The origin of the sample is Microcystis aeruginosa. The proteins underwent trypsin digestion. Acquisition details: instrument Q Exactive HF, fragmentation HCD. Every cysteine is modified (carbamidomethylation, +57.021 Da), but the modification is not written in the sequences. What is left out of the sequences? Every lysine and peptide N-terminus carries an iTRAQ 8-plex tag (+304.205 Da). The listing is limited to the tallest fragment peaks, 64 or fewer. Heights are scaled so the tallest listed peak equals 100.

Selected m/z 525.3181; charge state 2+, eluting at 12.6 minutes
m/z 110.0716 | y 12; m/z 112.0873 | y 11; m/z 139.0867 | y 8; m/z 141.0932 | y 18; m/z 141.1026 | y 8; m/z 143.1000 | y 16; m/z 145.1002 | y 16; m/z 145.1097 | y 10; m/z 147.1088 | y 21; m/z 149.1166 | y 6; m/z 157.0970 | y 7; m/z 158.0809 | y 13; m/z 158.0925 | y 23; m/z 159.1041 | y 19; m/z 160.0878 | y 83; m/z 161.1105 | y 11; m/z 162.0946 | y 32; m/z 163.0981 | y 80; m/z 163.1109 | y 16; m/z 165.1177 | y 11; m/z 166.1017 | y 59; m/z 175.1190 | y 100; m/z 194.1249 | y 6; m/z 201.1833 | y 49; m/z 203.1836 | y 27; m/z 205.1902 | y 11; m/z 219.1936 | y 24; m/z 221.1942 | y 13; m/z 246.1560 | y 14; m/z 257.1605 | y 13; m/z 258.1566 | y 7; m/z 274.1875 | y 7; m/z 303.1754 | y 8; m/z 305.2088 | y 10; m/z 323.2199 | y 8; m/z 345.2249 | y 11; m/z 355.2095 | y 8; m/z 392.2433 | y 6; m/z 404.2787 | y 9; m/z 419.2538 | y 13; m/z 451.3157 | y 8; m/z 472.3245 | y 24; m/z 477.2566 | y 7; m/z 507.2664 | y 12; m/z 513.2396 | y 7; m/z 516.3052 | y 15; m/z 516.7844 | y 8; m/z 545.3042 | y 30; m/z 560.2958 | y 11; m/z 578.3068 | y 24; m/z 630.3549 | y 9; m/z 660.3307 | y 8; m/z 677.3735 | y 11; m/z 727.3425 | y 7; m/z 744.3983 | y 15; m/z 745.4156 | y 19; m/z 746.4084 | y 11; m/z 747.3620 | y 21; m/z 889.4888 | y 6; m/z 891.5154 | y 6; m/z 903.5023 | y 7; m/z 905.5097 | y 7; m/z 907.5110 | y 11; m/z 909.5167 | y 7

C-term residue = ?
That is arginine (R).

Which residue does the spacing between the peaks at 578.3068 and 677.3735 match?
The separation is 99.0667, consistent with valine (V) at residue mass 99.0684.

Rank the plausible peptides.
  SADVVVR 0.90

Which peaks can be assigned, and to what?
112.0873 imm. R-NH3
158.0925 y1-NH3
175.1190 y1
257.1605 y2-NH3
274.1875 y2
392.2433 b1
472.3245 y4
516.3052 parent-H2O++
560.2958 b3-H2O
578.3068 b3
677.3735 b4

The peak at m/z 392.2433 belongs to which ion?
mz=392.2433; ion=b1; description=the first residue (S), charge 1+

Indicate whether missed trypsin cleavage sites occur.
Missed sites: 0.